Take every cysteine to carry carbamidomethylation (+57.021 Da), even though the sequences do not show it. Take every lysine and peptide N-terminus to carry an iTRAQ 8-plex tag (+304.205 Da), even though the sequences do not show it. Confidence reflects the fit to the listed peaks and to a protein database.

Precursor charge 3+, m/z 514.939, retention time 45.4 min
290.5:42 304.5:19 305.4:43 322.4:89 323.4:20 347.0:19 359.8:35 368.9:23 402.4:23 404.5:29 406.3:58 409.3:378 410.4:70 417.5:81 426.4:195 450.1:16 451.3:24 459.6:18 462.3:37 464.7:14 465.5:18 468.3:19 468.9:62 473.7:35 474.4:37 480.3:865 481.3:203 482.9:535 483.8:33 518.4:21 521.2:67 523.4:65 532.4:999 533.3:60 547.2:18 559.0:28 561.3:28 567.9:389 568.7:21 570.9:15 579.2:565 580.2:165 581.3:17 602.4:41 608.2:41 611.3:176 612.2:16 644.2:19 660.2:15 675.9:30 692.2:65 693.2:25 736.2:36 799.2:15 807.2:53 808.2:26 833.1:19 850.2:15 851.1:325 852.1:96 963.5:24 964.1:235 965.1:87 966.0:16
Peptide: TDSQDLVASFR - almost certain, 99%
PTMs: only the fixed ones; Formula: C59[13C]7H107N18[15N]O23; Theoretical neutral mass: 1541.7992 Da; Matched intensity: 77%; Bond coverage: 9 of 10; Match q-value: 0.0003
Peak assignments:
mz,ion
532.4,b7^2
480.3,y4
579.2,y5
482.9,b6^2
567.9,b8^2
409.3,y3
851.1,b5
481.3,y4+i
426.4,b5^2
611.3,b9^2
852.1,b5+i
322.4,y2
417.5,b5-H2O^2
410.4,y3+i
521.2,b2
692.2,y6
406.3,b1
608.2,b3
736.2,b4
693.2,y6+i

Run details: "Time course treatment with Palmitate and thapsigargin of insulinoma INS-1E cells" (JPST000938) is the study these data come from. Biological source: Rattus rattus. Protease for the digest: trypsin. The measurements used LTQ Orbitrap Velos as the mass spectrometer and CID for fragmentation. Low-resolution MS/MS; allow 0.5 m/z on fragment masses.